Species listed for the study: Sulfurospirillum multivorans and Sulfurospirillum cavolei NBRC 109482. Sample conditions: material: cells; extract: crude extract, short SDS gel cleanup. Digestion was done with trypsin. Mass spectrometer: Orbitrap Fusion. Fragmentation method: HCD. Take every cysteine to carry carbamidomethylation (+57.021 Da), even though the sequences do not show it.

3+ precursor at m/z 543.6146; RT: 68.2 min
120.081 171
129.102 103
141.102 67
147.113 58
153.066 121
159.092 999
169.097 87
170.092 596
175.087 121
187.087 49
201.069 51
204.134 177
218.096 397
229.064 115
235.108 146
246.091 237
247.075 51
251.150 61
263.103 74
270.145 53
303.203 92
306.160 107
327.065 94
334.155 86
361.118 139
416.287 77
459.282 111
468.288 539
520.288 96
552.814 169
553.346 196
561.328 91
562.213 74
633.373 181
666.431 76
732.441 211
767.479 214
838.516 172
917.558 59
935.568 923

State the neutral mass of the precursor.
A neutral mass of 1627.822 Da follows from (m/z − 1.00728) × 3.

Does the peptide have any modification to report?
None to report.

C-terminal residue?
K, lysine.

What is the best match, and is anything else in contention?
1. NMDFWPATIHLVGK (99%)

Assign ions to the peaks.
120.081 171 imm(F)
129.102 103 y1-H2O
141.102 67 int(PA-CO)
147.113 58 y1
153.066 121 ?
159.092 999 imm(W)
169.097 87 int(PA)
170.092 596 ?
175.087 121 ?
187.087 49 ?
201.069 51 ?
204.134 177 y2
218.096 397 a2
229.064 115 b2-NH3
235.108 146 int(DF-CO)
246.091 237 b2
247.075 51 int(MD)
251.150 61 int(IH)
263.103 74 int(DF)
270.145 53 int(PAT)
303.203 92 y3
306.160 107 int(FW-CO)
327.065 94 ?
334.155 86 int(FW)
361.118 139 b3
416.287 77 y4
459.282 111 y9-H2O++
468.288 539 y9++
520.288 96 int(PATIH)
552.814 169 y10-NH3++
553.346 196 y5
561.328 91 y10++
562.213 74 ?
633.373 181 int(PATIHL)
666.431 76 y6
732.441 211 ?
767.479 214 y7
838.516 172 y8
917.558 59 y9-H2O
935.568 923 y9

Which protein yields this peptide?
Methionine--tRNA ligase (metG, A0AA86AME8, Sulfurospirillum multivorans), residues 248 to 261.

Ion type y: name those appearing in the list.
y1, y2, y3, y4, y5, y6, y7, y8, y9 and y10.

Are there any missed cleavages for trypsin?
No.